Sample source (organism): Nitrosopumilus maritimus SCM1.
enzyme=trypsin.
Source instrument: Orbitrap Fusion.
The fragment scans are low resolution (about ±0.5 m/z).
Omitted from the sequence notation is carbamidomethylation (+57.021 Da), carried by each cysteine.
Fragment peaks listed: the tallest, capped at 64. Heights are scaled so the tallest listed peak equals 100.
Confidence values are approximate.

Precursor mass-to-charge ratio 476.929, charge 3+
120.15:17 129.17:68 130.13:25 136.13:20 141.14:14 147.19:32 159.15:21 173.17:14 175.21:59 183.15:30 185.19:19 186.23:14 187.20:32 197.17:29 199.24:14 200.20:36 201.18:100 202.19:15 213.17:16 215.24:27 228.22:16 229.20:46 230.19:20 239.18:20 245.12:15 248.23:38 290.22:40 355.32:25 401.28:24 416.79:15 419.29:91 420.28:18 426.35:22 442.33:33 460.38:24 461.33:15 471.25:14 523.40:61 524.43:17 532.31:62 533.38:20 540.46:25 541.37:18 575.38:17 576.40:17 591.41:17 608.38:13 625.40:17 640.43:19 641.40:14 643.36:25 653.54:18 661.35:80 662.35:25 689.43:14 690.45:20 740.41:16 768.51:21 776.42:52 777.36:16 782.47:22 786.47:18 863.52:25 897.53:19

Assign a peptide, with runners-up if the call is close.
- KIIANLDEIEDR (99%)

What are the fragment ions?
y1 (175.21), y2 (290.22), b3 (355.32), y3-H2O (401.28), y3 (419.29), y3 iso1 (420.28), b4 (426.35), precursor-H2O^3 (471.25), b5-NH3 (523.40), b5-NH3 iso1 (524.43), y4 (532.31), y4 iso1 (533.38), b5 (540.46), y5-H2O (643.36), b6 (653.54), y5 (661.35), y5 iso1 (662.35), b7 (768.51), y6 (776.42), y6 iso1 (777.36), b8 (897.53)